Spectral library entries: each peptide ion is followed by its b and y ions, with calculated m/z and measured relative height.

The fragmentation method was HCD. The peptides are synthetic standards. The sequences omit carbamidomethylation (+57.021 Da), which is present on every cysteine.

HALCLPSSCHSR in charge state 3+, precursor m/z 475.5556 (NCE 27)
175.119 / 0.050 [y1]
200.109 / 0.030 [y3^2]
209.103 / 0.270 [b2]
241.613 / 0.160 [b4^2]
262.151 / 0.090 [y2]
298.155 / 0.050 [b5^2]
322.187 / 0.090 [b3]
323.640 / 0.060 [y5^2]
399.210 / 0.120 [y3]
415.682 / 0.790 [y7^2]
472.224 / 0.070 [y8^2]
482.218 / 0.700 [b4]
552.240 / 0.070 [y9^2]
559.241 / 0.130 [y4]
595.302 / 0.540 [b5]
608.782 / 0.080 [y10^2]
644.300 / 0.070 [y11^2]
646.273 / 0.310 [y5]
733.305 / 0.460 [y6]
830.357 / 1.000 [y7]
943.441 / 0.070 [y8]
1026.450 / 0.040 [b9]

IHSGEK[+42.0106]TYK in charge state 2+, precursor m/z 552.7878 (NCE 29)
251.150 / 0.780 [b2]
338.182 / 0.100 [b3]
496.246 / 1.000 [y8^2]
524.246 / 0.020 [b5]
581.329 / 0.050 [y4]
710.372 / 0.020 [y5]
767.393 / 0.170 [y6]
854.425 / 0.920 [y7]
991.484 / 0.030 [y8]

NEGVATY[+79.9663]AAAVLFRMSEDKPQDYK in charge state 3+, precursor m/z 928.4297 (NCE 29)
147.113 / 0.020 [y1]
244.093 / 0.460 [b2]
301.114 / 0.540 [b3]
310.176 / 0.110 [y2]
400.183 / 0.240 [b4]
471.220 / 0.040 [b5]
650.314 / 0.150 [y5]
698.830 / 0.040 [y11^2]
772.369 / 0.080 [b14^2]
778.409 / 0.120 [y6]
815.297 / 0.030 [b7]
828.906 / 0.090 [y13^2]
878.440 / 0.050 [y14^2]
913.959 / 0.110 [y15^2]
949.477 / 0.080 [y16^2]
984.996 / 0.150 [y17^2]
1106.511 / 0.150 [y18^2]
1157.035 / 0.360 [y19^2]
1192.553 / 1.000 [y20^2]
1242.087 / 0.100 [y21^2]
1270.598 / 0.250 [y22^2]

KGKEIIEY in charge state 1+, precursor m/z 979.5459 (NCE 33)
182.081 / 0.030 [y1]
311.124 / 0.060 [y2]
424.208 / 0.030 [y3]
443.261 / 0.910 [b4]
537.292 / 0.030 [y4]
556.345 / 1.000 [b5]
669.429 / 0.530 [b6]
798.472 / 0.300 [b7]

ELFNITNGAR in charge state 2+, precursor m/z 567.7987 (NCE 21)
175.119 / 0.050 [y1]
243.134 / 0.290 [b2]
246.156 / 0.020 [y2]
303.178 / 0.080 [y3]
373.201 / 0.050 [y7^2]
390.202 / 0.070 [b3]
417.220 / 0.170 [y4]
446.735 / 0.300 [y8^2]
503.277 / 0.030 [y9^2]
504.245 / 0.070 [b4]
518.268 / 1.000 [y5]
617.329 / 0.140 [b5]
631.352 / 0.250 [y6]
718.377 / 0.020 [b6]
745.395 / 0.370 [y7]
892.464 / 0.390 [y8]